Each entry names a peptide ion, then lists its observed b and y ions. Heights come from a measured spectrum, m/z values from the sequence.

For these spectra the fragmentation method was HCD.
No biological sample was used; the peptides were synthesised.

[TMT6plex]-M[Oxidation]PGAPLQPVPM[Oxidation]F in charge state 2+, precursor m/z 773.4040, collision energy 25
410.174|100 [y3+]
1136.634|34 [b9+]
940.512|20 [b7+]
602.317|10 [b4+]
606.296|9 [y5+]
377.206|4 [b1+]
812.454|4 [b6+]
313.122|3 [y2+]

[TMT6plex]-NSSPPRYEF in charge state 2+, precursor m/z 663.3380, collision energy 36
518.277|100 [b3+]
808.399|46 [y6+]
434.746|36 [b6++]
982.463|34 [y8+]
580.799|27 [b8++]
431.245|25 [b2+]
344.213|21 [b1+]
895.431|21 [y7+]
166.086|12 [y1+]
516.277|7 [b7++]

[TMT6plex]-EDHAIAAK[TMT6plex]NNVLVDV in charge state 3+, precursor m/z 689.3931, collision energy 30
341.672|100 [b4++]
433.732|60 [b6++]
811.457|60 [b11++]
867.999|60 [b12++]
398.214|57 [b5++]
306.153|53 [b3++]
647.880|43 [b8++]
761.923|40 [b10++]
233.113|30 [y2+]
682.336|23 [b4+]
704.901|20 [b9++]
469.251|17 [b7++]
611.299|17 [b3+]
917.533|17 [b13++]
474.240|13 [b2+]
975.046|13 [b14++]
332.182|10 [y3+]
795.420|10 [b5+]
118.086|7 [y1+]
359.213|7 [b1+]
445.266|7 [y4+]
728.440|7 [y12++]
1271.752|7 [y10+]
866.457|3 [b6+]
1129.678|3 [y8+]

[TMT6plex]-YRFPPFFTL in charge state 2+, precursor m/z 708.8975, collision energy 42
445.758|100 [b5++]
397.232|68 [b4++]
519.292|58 [b6++]
233.150|56 [y2+]
549.335|50 [b2+]
721.392|44 [y6+]
132.102|22 [y1+]
393.234|22 [b1+]
1037.577|22 [b6+]
592.826|20 [b7++]
696.403|14 [b3+]
624.339|6 [y5+]
643.350|6 [b8++]
380.218|4 [y3+]
890.509|4 [b5+]
1024.562|4 [y8+]
868.460|2 [y7+]
1184.645|2 [b7+]

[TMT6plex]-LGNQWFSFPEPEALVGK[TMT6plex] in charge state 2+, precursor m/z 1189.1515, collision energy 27
1168.677|100 [y9+]
433.297|79 [y2+]
1209.625|68 [b8+]
942.582|57 [y7+]
975.525|38 [b6+]
828.457|34 [b5+]
532.366|30 [y3+]
1062.557|30 [b7+]
642.377|27 [b4+]
716.487|23 [y5+]
1435.721|22 [b10+]
376.276|20 [y1+]
1402.778|16 [y11+]
343.254|15 [b1+]
1315.746|15 [y10+]
645.450|13 [y4+]
514.319|11 [b3+]
1549.846|11 [y12+]
400.276|5 [b2+]
1735.926|4 [y13+]
1945.006|4 [b15+]
1071.625|3 [y8+]
1661.816|3 [b12+]
845.529|2 [y6+]
1732.853|2 [b13+]
1845.937|2 [b14+]

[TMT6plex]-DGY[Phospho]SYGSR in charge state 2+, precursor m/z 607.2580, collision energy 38
175.119|100 [y1+]
869.319|59 [y7+]
345.197|58 [b1+]
732.280|41 [b4+]
319.172|37 [y3+]
645.248|25 [b3+]
952.365|25 [b6+]
262.151|23 [y2+]
895.344|23 [b5+]
1039.397|19 [b7+]
482.236|11 [y4+]
402.219|8 [b2+]
569.268|7 [y5+]

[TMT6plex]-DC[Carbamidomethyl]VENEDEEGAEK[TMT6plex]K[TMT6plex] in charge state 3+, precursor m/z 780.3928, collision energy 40
345.197|100 [b1+]
505.228|100 [b2+]
733.339|83 [b4+]
376.276|77 [y1+]
604.296|65 [b3+]
495.821|58 [y5++]
624.864|55 [y7++]
847.382|45 [b5+]
990.635|36 [y5+]
367.270|33 [y2++]
976.424|28 [b6+]
560.342|26 [y6++]
733.534|25 [y2+]
1220.494|22 [b8+]
682.377|17 [y8++]
862.576|17 [y3+]
1349.536|17 [b9+]
803.920|16 [y10++]
431.792|14 [y3++]
467.310|13 [y4++]
1119.677|12 [y6+]
868.441|11 [y11++]
933.613|10 [y4+]
1248.720|10 [y7+]
1363.747|9 [y8+]
1406.558|9 [b10+]
982.451|8 [b13++]
746.898|7 [y9++]
997.991|7 [y13++]
1477.595|7 [b11+]
1606.638|7 [b12+]
917.975|6 [y12++]
1492.790|4 [y9+]

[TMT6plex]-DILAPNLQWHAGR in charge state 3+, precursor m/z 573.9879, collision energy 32
642.402|100 [b4+]
626.316|54 [y5+]
571.365|40 [b3+]
440.236|35 [y4+]
853.498|35 [b6+]
754.374|31 [y6+]
539.781|21 [y9++]
458.281|18 [b2+]
303.178|17 [y3+]
867.458|11 [y7+]
220.622|9 [y4++]
313.662|8 [y5++]
966.582|8 [b7+]
1078.554|8 [y9+]
232.140|7 [y2+]
981.501|7 [y8+]
1094.641|7 [b8+]
345.197|5 [b1+]
434.233|5 [y7++]
175.119|4 [y1+]
377.691|2 [y6++]
491.254|2 [y8++]
575.299|2 [y10++]
709.393|2 [b10++]
1149.591|1 [y10+]
1280.720|1 [b9+]

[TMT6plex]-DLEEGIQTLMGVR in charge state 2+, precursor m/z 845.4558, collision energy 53
345.197|100 [b1+]
773.388|52 [b5+]
175.119|43 [y1+]
587.324|36 [b3+]
458.281|25 [b2+]
716.366|24 [b4+]
331.209|7 [y3+]
886.472|7 [b6+]
462.249|4 [y4+]
274.187|3 [y2+]
575.333|3 [y5+]
974.545|2 [y9+]
1014.531|2 [b7+]
676.381|1 [y6+]

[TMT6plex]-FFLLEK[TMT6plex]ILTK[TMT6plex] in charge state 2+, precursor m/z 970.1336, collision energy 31
477.323|100 [y2+]
376.276|96 [y1+]
1462.944|85 [b8+]
637.391|80 [b3+]
590.407|74 [y3+]
1189.792|74 [y6+]
1302.876|74 [y7+]
1060.749|72 [y5+]
524.307|63 [b2+]
703.492|60 [y4+]
1236.776|60 [b6+]
1349.860|58 [b7+]
879.518|57 [b5+]
782.499|55 [b9++]
782.018|54 [y9++]
750.475|52 [b4+]
1563.991|49 [b9+]
377.239|41 [b1+]
731.976|41 [b8++]
675.433|36 [b7++]
1415.960|36 [y8+]
530.878|32 [y5++]
618.891|28 [b6++]
1563.029|27 [y9+]
708.484|23 [y8++]

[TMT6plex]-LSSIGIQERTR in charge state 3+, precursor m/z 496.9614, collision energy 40
517.318|100 [b3+]
687.424|84 [b5+]
175.119|43 [y1+]
573.815|34 [y10++]
216.638|25 [y3++]
430.286|21 [b2+]
343.254|19 [b1+]
276.167|18 [y2+]
630.402|18 [b4+]
657.883|11 [b10++]
607.359|10 [b9++]
800.508|10 [b6+]
345.188|9 [y5++]
530.299|9 [y9++]
689.369|8 [y5+]
432.268|7 [y3+]
486.783|7 [y8++]
859.474|7 [y7+]
401.730|6 [y6++]
561.310|6 [y4+]
430.241|5 [y7++]
281.159|4 [y4++]
802.453|2 [y6+]
928.567|2 [b7+]
972.559|2 [y8+]
1057.609|2 [b8+]
1059.591|2 [y9+]
1146.623|2 [y10+]